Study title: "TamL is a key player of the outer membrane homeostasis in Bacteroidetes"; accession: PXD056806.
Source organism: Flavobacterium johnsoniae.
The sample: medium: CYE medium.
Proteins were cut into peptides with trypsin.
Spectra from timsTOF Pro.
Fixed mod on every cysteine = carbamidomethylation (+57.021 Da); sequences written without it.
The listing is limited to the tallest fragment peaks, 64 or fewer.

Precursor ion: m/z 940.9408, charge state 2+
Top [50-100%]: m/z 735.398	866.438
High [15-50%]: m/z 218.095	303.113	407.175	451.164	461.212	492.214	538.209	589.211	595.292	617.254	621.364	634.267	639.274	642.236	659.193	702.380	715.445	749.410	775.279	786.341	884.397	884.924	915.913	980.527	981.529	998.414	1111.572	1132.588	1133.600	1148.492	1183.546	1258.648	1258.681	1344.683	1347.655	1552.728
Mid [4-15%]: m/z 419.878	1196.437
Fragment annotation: y5 = 621.364 | y6 +N = 735.398 | y7 +M = 866.438 | y11 = 1344.683 | b3 +NMG = 303.113 | b9-17 = 998.414 | a2 = 218.095
What it could be:
  NMGAYSFMLMNFDLVK	90%
Modifications: none; Monoisotopic mass: 1879.8671 Da; Error: -0.0 ppm; Cleavages seen: 5 of 15; Measured neutral mass: 1879.867 Da; Residues whose order the peaks leave open: N1-G3, A4-Y5, S6-L9, F12-K16